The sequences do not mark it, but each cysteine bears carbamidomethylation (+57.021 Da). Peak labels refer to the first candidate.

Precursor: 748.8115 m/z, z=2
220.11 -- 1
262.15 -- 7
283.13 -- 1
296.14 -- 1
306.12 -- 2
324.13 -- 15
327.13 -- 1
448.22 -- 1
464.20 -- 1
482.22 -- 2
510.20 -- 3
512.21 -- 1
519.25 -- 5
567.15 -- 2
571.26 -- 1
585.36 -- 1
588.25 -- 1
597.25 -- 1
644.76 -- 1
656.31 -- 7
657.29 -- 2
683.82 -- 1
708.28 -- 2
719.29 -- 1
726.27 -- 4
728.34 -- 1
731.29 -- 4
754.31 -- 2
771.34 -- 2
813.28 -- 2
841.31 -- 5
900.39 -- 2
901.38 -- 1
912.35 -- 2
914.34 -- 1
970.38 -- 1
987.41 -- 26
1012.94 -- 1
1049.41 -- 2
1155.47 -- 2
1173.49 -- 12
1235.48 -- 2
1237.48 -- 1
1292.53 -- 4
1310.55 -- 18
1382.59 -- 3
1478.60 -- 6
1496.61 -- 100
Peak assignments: 262.15 [y(2)], 448.22 [y(4)], 519.25 [y(5)], 656.31 [y(6)], 771.34 [y(7)], 900.39 [y(8)], 987.41 [y(9)], 1173.49 [y(10)], 1310.55 [y(11)], 324.13 [b(3)], 510.20 [b(4)], 597.25 [b(5)], 726.27 [b(6)], 841.31 [b(7)], 1049.41 [b(9)], 1235.48 [b(11)], 754.31 [y(7)-17], 970.38 [y(9)-17], 1155.47 [y(10)-18], 1292.53 [y(11)-18], 306.12 [b(3)-18], 708.28 [b(6)-18], 482.22 [a(4)], 1496.61 [parent]
Candidates: {"DAHWSEDHAADSR": 0.99}
Theoretical neutral mass: 1495.6076 Da; Order not fixed by the main ion series: D1-A2, A10-D11, S12-R13

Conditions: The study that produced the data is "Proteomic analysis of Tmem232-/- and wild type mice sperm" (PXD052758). Source species: Mus musculus. The sample was digested using trypsin. Acquired on timsTOF Pro. Fragment m/z values are singly charged equivalents where a charge could be assigned, and as recorded otherwise.